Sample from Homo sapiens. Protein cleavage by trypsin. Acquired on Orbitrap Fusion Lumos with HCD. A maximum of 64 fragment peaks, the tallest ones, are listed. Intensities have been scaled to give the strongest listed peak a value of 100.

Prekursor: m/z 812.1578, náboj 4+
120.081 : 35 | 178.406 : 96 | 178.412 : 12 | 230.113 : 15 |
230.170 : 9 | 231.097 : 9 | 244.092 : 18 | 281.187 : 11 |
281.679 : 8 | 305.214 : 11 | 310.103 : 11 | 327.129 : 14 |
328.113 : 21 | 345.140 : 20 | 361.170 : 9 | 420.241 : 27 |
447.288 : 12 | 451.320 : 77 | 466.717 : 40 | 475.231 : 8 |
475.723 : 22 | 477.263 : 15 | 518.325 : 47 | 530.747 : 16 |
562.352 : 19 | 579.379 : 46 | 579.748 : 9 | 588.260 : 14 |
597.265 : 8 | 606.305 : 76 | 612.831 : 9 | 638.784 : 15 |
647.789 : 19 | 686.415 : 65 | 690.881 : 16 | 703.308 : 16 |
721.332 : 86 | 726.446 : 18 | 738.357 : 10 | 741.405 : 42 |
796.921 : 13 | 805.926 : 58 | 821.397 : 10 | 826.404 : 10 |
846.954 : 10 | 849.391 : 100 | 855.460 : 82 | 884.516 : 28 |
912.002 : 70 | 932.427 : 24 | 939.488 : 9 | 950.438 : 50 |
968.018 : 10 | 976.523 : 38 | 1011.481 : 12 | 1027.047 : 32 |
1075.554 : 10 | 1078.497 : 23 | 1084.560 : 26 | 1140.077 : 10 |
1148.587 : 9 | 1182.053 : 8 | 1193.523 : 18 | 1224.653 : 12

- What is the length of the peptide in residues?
  24 residues long.

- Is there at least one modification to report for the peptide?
  Yes. The peptide carries the following: a TMTpro tag on the N-terminus and a TMTpro tag on K24.

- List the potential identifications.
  {"[TMTpro]-DGEDQTQDTELVETRPAGDGTFQK[TMTpro]": "very strong"}

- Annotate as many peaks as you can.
  120.081 is F immonium, 230.113 is int. QT, 231.097 is int. TE, 244.092 is int. DQ, 281.679 is y2-NH3²⁺, 305.214 is whole tag, 327.129 is int. DQT-H2O, 345.140 is int. DQT, 420.241 is b1, 451.320 is y1, 477.263 is b2, 562.352 is y2-NH3, 579.379 is y2, 606.305 is b3, 612.831 is y9²⁺, 690.881 is y10²⁺, 721.332 is b4, 726.446 is y3, 741.405 is y11²⁺, 796.921 is y12-H2O²⁺, 805.926 is y12²⁺, 821.397 is a5, 846.954 is y13-NH3²⁺, 849.391 is b5, 855.460 is y13²⁺, 884.516 is y5, 912.002 is y14²⁺, 932.427 is b6-H2O, 950.438 is b6, 968.018 is y15-NH3²⁺, 976.523 is y15²⁺, 1011.481 is b15²⁺, 1027.047 is y16²⁺, 1075.554 is y17-H2O²⁺, 1078.497 is b7, 1084.560 is y17²⁺, 1140.077 is y18-NH3²⁺, 1148.587 is y18²⁺, 1193.523 is b8, 1224.653 is y9

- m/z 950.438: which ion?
  The peak at m/z 950.438 comes from b6, that is, the first 6 residues (DGEDQT), charge 1+.